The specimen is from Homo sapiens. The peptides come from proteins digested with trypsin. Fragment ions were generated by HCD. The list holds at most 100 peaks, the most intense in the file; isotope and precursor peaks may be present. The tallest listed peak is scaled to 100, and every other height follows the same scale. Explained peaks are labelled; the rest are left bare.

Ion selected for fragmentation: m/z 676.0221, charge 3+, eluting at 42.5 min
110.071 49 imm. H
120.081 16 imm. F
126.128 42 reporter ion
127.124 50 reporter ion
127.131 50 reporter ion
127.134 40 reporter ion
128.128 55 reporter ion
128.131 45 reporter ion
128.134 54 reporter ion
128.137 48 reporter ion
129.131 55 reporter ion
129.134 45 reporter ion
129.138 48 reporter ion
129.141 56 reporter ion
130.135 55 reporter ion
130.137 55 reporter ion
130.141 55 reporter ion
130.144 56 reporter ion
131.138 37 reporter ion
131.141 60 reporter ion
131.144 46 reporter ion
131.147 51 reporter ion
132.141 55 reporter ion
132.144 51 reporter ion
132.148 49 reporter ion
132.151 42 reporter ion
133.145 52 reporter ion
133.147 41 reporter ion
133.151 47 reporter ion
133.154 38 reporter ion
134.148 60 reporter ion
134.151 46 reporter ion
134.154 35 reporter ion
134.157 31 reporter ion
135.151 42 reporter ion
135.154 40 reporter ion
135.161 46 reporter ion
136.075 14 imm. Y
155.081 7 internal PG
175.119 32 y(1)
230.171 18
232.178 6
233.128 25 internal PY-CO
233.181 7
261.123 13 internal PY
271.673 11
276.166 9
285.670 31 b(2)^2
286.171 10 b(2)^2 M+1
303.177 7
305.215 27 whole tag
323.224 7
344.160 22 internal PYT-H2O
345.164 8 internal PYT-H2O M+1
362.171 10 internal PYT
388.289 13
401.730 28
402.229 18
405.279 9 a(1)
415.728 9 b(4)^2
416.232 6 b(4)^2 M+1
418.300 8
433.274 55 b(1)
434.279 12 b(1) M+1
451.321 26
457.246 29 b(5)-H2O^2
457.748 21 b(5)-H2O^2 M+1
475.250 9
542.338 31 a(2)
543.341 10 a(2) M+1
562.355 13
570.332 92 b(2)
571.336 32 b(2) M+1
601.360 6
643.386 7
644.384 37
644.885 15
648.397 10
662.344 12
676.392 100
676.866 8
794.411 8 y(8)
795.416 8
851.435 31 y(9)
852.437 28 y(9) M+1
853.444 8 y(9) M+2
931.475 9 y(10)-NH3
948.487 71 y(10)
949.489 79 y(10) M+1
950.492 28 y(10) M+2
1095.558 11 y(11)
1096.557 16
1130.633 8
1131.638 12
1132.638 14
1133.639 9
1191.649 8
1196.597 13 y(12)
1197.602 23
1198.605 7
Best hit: [TMTpro]-QHPYTFPGGSGTVFAR
Confidence: 0.99
Mods: a TMTpro tag on the N-terminus | Calculated mass: 2025.0393 Da | Error: +2.5 ppm | Share of listed intensity explained: 84% | Bond coverage: 8 of 15 | Protein: Polypeptide N-acetylgalactosaminyltransferase 2 (GALNT2, Q10471) | Measured neutral mass: 2025.044 Da | Order taken from the database: P3-Y4, G9-A15